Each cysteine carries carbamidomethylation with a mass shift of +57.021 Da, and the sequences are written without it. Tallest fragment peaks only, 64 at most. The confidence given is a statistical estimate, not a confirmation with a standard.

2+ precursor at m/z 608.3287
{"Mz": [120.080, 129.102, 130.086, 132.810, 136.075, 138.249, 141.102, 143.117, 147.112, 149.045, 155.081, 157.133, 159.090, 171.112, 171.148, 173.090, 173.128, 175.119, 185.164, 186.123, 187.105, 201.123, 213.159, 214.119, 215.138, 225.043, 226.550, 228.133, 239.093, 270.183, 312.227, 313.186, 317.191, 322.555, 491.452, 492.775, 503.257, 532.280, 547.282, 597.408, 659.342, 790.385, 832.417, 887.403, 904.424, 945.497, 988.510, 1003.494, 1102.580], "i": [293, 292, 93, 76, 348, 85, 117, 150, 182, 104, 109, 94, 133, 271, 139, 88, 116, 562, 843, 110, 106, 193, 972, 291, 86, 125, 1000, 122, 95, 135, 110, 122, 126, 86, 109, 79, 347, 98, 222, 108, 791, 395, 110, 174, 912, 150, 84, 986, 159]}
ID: IVVNMGVGEAAR
Probability correct: 99%
Modifications: none
Calculated mass: 1214.6441 Da
Precursor mass error: -1.1 ppm
Share of listed intensity explained: 54%
Cleavages seen: 7 of 11
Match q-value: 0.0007
Neutral mass: 1214.643 Da
Residues whose order the peaks leave open: I1-V2, G6-V7, G8-E9
Peak labels: 175.119 y(1)+; 185.164 a(2)+; 186.123 int VN-CO; 213.159 b(2)+; 214.119 int VN; 312.227 b(3)+; 313.186 int VVN; 317.191 y(3)+; 503.257 y(5)+; 659.342 y(7)+; 790.385 y(8)+; 887.403 y(9)-NH3+; 904.424 y(9)+; 1003.494 y(10)+

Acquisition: Conditions of this sample: material: tomb wall material. Enzymatic digestion was performed using trypsin. Instrument used: Orbitrap Exploris 480. Fragmentation used: HCD.